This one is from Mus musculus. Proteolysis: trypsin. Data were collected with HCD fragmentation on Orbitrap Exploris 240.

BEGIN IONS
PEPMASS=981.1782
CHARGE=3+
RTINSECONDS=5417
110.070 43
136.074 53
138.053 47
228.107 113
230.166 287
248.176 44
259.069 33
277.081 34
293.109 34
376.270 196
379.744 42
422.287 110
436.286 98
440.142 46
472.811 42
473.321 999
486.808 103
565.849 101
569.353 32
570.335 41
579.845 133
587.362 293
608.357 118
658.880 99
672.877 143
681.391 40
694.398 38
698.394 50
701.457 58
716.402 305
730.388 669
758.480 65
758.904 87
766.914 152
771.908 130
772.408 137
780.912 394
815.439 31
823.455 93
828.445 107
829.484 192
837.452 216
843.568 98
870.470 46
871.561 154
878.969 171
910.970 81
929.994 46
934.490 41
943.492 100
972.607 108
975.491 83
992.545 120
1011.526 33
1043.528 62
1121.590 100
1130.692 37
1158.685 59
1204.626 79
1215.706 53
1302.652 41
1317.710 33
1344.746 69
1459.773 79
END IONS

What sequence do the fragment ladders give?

The precursor's neutral mass is 2940.513 Da, given m/z 981.1782 and charge 3+.

y ladder, read from the C-terminal end, beginning with water plus a proton (19.018):
y1 376.270: +357.252 = K(+229.16)
y2 473.321: +97.051 = P
y3 587.362: +114.041 = N
y4 716.402: +129.040 = E
y5 829.484: +113.082 = L/I
y6 992.545: +163.061 = Y
y7 1121.590: +129.045 = E
End of the y ladder to MH+: 1819.93 = an unread stretch

The b series is read from the N-terminus and starts from a proton (1.007):
b2 701.457: +700.450 = a gap that may be K(+229.16) + N, after taking off the terminal +229.16 (this step gives no order)
b3 758.480: +57.023 = G
b4 871.561: +113.081 = L/I
b5 972.607: +101.046 = T
b6 1158.685: +186.078 = W
b7 1215.706: +57.021 = G
b8 1344.746: +129.040 = E
b9 1459.773: +115.027 = D

The complement of y 1121.590 lies 361.16 from b 1459.773: an unread stretch

The steps fix [700.450 Da]GLTWGED[361.16 Da]EYLENPK[TMT6plex], where a mass stands for residues that they leave open. L stands for leucine or isoleucine, which have the same mass.

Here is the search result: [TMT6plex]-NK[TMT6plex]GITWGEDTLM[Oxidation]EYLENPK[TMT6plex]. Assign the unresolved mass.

700.450: [TMT6plex]-NK[TMT6plex], 700.464 by calculation
361.16: TLM[Oxidation], 361.167 by calculation
The whole peptide comes to 2940.551 Da, against 2940.513 measured.

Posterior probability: 0.99
Identified fragments:
- 136.074: immonium Y
- 230.166: intact tag
- 259.069: int. M[Oxidation]E-H2O
- 277.081: int. M[Oxidation]E
- 293.109: int. EY
- 376.270: y1
- 379.744: b3++
- 436.286: b4++
- 440.142: int. M[Oxidation]EY
- 473.321: y2
- 486.808: b5++
- 569.353: y3-H2O
- 570.335: y3-NH3
- 579.845: b6++
- 587.362: y3
- 608.357: b7++
- 672.877: b8++
- 698.394: y4-H2O
- 701.457: b2
- 716.402: y4
- 730.388: b9++
- 758.480: b3
- 771.908: b10-H2O++
- 772.408: b10-H2O++ isotope
- 780.912: b10++
- 828.445: b11-H2O++
- 829.484: y5
- 837.452: b11++
- 843.568: a4
- 871.561: b4
- 910.970: b12++
- 972.607: b5
- 975.491: b13++
- 992.545: y6
- 1121.590: y7
- 1130.692: a6
- 1158.685: b6
- 1204.626: y8-CH4SO
- 1215.706: b7
- 1317.710: y9-CH4SO
- 1344.746: b8
- 1459.773: b9